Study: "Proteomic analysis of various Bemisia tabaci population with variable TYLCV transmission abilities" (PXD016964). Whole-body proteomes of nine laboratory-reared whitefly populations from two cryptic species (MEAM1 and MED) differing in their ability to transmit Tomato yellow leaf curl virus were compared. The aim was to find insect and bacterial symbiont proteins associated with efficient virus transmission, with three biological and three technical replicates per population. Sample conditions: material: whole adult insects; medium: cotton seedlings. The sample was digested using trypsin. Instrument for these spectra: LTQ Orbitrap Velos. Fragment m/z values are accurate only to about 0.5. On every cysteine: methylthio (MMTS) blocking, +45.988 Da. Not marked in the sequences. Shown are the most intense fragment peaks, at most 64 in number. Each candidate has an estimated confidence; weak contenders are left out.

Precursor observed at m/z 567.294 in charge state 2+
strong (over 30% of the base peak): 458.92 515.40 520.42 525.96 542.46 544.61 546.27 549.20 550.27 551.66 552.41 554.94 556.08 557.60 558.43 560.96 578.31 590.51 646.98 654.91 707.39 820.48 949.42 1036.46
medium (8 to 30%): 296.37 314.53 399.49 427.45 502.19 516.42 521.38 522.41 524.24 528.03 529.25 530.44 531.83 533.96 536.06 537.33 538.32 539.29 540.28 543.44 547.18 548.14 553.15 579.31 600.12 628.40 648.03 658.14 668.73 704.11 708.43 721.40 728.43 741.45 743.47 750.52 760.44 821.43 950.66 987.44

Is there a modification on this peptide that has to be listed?
No reportable modification.

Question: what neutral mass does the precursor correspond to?
In daltons, 1132.573, from (m/z − 1.00728) × 2.

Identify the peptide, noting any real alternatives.
1) PSEIEGFQVK 99%

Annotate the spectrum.
578.31 is y5, 707.39 is y6 +E, 820.48 is y7 +I, 949.42 is y8 +E, 1036.46 is y9 +S, 760.44 is b7, 987.44 is b9 +QV, 579.31 is y5 13C, 708.43 is y6 13C, 821.43 is y7 13C

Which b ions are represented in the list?
b7 and b9.

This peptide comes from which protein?
Complement component 1 Q subcomponent-binding protein, mitochondrial (BEMITA_LOCUS9743, A0A9P0AIC2), residues 108 to 117 (other genes whose proteins hold it: 2).

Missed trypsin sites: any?
None present.

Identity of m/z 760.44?
At m/z 760.44 the ion is b7, which denotes the first 7 residues (PSEIEGF), charge 1+.